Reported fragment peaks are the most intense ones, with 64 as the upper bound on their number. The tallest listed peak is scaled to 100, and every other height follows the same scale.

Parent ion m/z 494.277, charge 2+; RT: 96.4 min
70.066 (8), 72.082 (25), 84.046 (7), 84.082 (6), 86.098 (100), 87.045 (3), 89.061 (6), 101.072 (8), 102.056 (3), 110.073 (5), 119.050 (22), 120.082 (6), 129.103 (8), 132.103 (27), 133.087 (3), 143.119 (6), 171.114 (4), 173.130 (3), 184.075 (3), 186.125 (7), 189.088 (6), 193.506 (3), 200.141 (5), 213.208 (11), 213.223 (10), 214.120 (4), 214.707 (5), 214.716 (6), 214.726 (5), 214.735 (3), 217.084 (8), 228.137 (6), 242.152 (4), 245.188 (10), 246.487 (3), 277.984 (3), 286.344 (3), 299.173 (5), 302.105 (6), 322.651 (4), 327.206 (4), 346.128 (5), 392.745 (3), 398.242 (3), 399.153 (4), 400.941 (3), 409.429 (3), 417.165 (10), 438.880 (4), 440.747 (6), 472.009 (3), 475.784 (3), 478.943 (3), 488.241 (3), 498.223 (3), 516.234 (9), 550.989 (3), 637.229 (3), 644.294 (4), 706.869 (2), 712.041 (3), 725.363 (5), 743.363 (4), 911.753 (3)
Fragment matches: Imm-V (72.082) | Imm-E-H2O (84.046) | Imm-L/I (86.098) | Imm-Q (101.072) | Imm-E (102.056) | y1 (132.103) | int(AV-CO) (143.119) | int(AV) (171.114) | a2 (189.088) | int(VQ-CO) (200.141) | b2 (217.084) | int(VQ) (228.137) | y2 (245.188) | int(AVQ) (299.173) | int(VQV) (327.206) | b3 (346.128) | int(AVQV) (398.242) | b4-H2O (399.153) | b4 (417.165) | a5 (488.241) | b5-H2O (498.223) | b5 (516.234) | b6 (644.294) | b7 (743.363)
Match: SEEAVQVLL (about even) or SEEAVQVLI (about even)
Observed mass: 986.539 Da

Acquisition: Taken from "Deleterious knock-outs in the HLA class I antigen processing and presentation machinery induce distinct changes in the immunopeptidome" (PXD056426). organism=Homo sapiens. Conditions of this sample: strain: HAP1; material: cultured cells; extract: HLA class I immunopeptides (W6/32 immunoprecipitation). Prep note: protease digestion skipped. Instrument: Q Exactive HF; fragmentation: HCD.